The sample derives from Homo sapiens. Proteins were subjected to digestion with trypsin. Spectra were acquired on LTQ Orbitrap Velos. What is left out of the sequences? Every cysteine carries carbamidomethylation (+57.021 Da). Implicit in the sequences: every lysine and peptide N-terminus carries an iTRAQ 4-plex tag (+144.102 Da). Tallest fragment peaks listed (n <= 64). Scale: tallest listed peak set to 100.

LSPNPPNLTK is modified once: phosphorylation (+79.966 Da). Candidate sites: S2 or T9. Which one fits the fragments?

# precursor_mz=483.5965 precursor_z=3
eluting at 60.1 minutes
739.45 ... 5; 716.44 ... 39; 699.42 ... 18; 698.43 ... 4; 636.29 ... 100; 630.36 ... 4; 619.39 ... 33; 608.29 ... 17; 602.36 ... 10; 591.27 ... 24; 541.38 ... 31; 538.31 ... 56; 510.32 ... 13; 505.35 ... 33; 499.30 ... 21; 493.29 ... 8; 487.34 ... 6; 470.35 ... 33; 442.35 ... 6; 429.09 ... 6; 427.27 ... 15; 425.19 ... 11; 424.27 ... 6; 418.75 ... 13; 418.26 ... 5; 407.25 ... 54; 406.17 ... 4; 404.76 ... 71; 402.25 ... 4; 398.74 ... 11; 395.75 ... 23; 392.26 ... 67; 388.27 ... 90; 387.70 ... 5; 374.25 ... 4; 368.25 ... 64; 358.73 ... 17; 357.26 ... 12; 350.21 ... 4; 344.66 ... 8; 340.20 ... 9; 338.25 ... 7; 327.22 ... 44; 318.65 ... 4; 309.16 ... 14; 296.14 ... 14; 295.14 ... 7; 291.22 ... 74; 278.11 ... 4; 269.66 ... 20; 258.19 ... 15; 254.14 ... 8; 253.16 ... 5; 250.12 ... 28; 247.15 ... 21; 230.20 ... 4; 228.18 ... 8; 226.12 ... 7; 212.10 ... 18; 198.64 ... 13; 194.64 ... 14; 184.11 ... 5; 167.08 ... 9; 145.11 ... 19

y2 at 392.26, y6^2+ at 407.25 and b4 at 636.29 will fit S2 but will not fit T9. The modification is placed on S2, which gives LS[Phospho]PNPPNLTK.

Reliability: very strong, 99%
Annotated peaks:
- cleaved tag, 145.11
- PN-28 internal, 184.11
- PN internal, 212.10
- a1, 230.20
- b1, 258.19
- y1, 291.22
- PNP internal, 309.16
- b2-98, 327.22
- y5-17^2+, 350.21
- y5^2+, 358.73
- y2-18, 374.25
- y2, 392.26
- y6-17^2+, 398.74
- y6^2+, 407.25
- b3-98, 424.27
- b2, 425.19
- y3-18, 487.34
- y3, 505.35
- b4-98, 538.31
- y4-17, 602.36
- a4, 608.29
- y4, 619.39
- b4, 636.29
- y5-18, 698.43
- y5-17, 699.42
- y5, 716.44